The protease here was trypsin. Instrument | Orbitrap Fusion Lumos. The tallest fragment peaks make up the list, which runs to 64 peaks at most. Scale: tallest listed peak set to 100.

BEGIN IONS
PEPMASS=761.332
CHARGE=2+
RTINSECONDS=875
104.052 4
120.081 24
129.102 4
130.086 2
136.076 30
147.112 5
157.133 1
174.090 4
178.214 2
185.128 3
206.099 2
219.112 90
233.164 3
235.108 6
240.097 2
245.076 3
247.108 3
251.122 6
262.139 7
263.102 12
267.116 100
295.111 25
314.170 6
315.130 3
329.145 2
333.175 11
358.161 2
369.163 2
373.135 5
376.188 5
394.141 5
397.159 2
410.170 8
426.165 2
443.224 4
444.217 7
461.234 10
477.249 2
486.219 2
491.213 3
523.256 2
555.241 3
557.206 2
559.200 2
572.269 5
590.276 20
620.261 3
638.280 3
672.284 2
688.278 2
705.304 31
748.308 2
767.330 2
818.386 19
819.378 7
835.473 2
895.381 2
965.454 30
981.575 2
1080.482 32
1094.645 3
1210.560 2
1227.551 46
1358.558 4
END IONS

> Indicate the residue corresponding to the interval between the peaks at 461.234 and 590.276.
A gap of 129.042 fits glutamate (E), residue mass 129.043.

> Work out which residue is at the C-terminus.
Lysine, i.e. K.

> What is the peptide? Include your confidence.
YMFDFLDEQADK (confidence 0.99)

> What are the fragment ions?
147.112 (y1 +K); 262.139 (y2 +D); 333.175 (y3 +A); 461.234 (y4 +Q); 590.276 (y5 +E); 705.304 (y6 +D); 818.386 (y7 +L); 965.454 (y8 +F); 1080.482 (y9 +D); 1227.551 (y10 +F); 295.111 (b2 +YM); 557.206 (b4 +FD); 129.102 (y1-H2O); 130.086 (y1-NH3); 443.224 (y4-H2O); 572.269 (y5-H2O); 688.278 (y6-NH3); 267.116 (a2); 235.108 (FD-CO internal); 245.076 (DE internal); 263.102 (FD internal); 315.130 (QAD internal); 329.145 (EQA internal); 358.161 (LDE internal); 373.135 (DEQ internal); 376.188 (DFL internal); 394.141 (MFD internal); 410.170 (FDF internal); 486.219 (LDEQ internal); 491.213 (DFLD internal); 523.256 (FDFL internal); 104.052 (immonium M); 120.081 (immonium F); 136.076 (immonium Y)

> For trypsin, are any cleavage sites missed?
None.

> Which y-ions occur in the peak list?
y1, y2, y3, y4, y5, y6, y7, y8, y9 and y10.

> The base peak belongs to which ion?
That peak, m/z 267.116, is a2: the first 2 residues (YM), charge 1+, minus CO.